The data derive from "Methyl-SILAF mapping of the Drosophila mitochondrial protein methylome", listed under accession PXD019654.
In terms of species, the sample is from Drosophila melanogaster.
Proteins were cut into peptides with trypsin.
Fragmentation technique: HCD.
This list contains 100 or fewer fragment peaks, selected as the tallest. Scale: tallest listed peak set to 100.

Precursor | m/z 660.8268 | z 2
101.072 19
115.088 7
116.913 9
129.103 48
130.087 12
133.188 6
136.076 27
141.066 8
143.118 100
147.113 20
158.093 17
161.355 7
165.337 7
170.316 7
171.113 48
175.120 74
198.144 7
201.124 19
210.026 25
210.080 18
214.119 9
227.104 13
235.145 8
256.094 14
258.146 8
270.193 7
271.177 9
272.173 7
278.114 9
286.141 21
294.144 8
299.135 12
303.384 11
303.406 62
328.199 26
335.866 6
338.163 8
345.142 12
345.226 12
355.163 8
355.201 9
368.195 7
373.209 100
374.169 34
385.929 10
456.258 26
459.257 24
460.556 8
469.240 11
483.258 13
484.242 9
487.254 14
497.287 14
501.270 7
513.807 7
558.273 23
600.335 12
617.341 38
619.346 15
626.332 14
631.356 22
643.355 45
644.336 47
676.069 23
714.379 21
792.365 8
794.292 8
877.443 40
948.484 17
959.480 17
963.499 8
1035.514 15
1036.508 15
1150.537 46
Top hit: AVDSAYNVQPEK - confident
Mods: none | Molecular formula: C57H89N15O21 | Theoretical neutral mass: 1319.6357 Da | Share of listed intensity explained: 40% | Source protein: Sulfite oxidase, mitochondrial (shop, Q9VWP4) | Position in protein: 539-550 | Species: Drosophila melanogaster | Precursor neutral mass: 1319.639 Da
Explained peaks: [(101.072, "Q immonium"), (129.103, "y1-H2O"), (130.087, "y1-NH3"), (136.076, "Y immonium"), (143.118, "a2"), (147.113, "y1"), (171.113, "b2"), (258.146, "a3"), (286.141, "b3"), (355.163, "b4-H2O"), (355.201, "y3-H2O"), (373.209, "y3"), (483.258, "y4-H2O"), (484.242, "y4-NH3"), (501.270, "y4"), (600.335, "y5"), (714.379, "y6"), (877.443, "y7"), (948.484, "y8"), (1035.514, "y9"), (1150.537, "y10")]